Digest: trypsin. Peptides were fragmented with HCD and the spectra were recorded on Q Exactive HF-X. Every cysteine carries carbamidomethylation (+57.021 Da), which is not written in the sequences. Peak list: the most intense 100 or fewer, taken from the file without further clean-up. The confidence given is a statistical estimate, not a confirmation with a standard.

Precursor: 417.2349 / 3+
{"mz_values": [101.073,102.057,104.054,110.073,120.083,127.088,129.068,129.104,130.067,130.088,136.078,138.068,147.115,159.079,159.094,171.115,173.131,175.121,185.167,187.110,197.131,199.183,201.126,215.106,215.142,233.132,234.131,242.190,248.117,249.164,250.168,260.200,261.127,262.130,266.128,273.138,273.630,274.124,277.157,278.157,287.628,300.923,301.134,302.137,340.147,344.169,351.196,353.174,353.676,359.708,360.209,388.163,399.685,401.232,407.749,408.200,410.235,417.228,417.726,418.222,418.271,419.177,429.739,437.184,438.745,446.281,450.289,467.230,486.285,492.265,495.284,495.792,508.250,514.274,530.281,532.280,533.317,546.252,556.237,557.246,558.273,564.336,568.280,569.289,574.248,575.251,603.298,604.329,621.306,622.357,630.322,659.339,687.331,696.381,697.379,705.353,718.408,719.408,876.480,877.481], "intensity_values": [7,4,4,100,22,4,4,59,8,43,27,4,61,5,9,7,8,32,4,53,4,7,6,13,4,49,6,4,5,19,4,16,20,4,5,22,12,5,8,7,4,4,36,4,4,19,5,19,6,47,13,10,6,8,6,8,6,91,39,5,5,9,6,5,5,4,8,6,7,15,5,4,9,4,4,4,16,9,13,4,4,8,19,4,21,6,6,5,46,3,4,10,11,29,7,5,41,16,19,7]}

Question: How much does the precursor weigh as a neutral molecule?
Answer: Mass (neutral) 1248.683 Da, computed as (m/z − 1.00728) × 3.

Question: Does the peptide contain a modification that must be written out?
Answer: No modification to report.

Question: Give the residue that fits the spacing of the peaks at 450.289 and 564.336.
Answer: The residue mass of asparagine (N) is 114.043, which matches the gap of 114.047.

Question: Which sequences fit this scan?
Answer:
  PYLGTPGNFKR (prob. 0.99)

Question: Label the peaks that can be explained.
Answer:
ion	m/z
imm(F)	120.083
imm(Y)	136.078
y1+	175.121
a2+	233.132
b2+	261.127
b2+ isotope	262.130
y6-NH3++	351.196
y6++	359.708
y6++ isotope	360.209
y7-H2O++	401.232
y7++	410.235
y8-H2O++	429.739
y8++	438.745
y3+	450.289
y9-H2O++	486.285
y9++	495.284
b5-H2O+	514.274
b5+	532.280
y4+	564.336
y5-NH3+	604.329
y6+	718.408
y6+ isotope	719.408
y8+	876.480
y8+ isotope	877.481